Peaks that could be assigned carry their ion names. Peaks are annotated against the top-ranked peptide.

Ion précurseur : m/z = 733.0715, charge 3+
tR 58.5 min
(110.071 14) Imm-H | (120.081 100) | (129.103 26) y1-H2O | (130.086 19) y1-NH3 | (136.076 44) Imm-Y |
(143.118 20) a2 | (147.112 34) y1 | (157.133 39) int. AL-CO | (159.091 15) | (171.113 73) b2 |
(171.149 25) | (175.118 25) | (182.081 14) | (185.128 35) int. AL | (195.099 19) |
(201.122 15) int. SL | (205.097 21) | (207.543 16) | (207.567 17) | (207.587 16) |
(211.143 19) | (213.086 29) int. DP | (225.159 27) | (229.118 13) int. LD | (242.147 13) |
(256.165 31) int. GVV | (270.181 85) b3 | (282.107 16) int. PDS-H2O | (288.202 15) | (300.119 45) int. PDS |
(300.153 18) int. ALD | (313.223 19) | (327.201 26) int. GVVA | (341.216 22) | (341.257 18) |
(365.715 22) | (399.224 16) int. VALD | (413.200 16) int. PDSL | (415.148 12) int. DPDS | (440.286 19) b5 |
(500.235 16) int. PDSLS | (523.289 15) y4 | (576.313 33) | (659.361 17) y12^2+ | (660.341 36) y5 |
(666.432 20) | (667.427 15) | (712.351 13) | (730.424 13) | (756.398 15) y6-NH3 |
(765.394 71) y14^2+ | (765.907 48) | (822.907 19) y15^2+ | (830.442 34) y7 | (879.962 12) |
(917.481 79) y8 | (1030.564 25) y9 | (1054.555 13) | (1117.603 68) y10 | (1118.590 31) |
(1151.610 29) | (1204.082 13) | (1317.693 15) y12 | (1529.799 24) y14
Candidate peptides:
#1 LGVVALDPDSLSISGLHNYVK, firm, 99%
Modified residues: none
Elemental formula: C99H161N25O31
Calculated mass: 2196.1790 Da
Bonds covered: 13 of 20
Stretches of unproven order: L1-G2, V4-A5, P8-D9, S10-L11, G15-L16, N18-V20

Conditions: Digested with trypsin. Instrument used: Q Exactive. Fragmentation used: HCD.